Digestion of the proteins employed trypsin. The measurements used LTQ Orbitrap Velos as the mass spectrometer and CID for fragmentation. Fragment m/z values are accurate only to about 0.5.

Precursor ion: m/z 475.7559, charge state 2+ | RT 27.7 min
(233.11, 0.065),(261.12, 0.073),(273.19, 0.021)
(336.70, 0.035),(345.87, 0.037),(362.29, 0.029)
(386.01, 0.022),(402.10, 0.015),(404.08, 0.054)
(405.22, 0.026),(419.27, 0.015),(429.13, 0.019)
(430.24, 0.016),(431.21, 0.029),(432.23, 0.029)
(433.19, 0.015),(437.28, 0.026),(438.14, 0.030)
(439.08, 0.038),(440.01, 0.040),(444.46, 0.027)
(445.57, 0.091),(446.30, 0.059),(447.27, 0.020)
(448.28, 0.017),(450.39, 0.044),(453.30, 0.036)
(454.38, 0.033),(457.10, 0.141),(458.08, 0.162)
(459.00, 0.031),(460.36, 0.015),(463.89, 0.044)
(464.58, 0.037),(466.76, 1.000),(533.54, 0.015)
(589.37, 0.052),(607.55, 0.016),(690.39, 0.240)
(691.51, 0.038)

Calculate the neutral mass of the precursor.
Computed: 949.497 Da. Method: (m/z − 1.00728) × 2.

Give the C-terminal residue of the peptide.
Arginine (R)

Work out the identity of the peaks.
parent-H2O^2 at 466.76 | y7 at 690.39 | y4 at 445.57 | b2 at 261.12 | a2 at 233.11 | y6 at 589.37 | b3 at 362.29

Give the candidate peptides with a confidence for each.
{"LFTGSVNGR": "near certain"}

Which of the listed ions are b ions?
b2 and b3.

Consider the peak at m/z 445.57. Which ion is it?
You are looking at y4 at m/z 445.57, which corresponds to the last 4 residues (VNGR), charge 1+.

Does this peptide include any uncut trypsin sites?
Zero.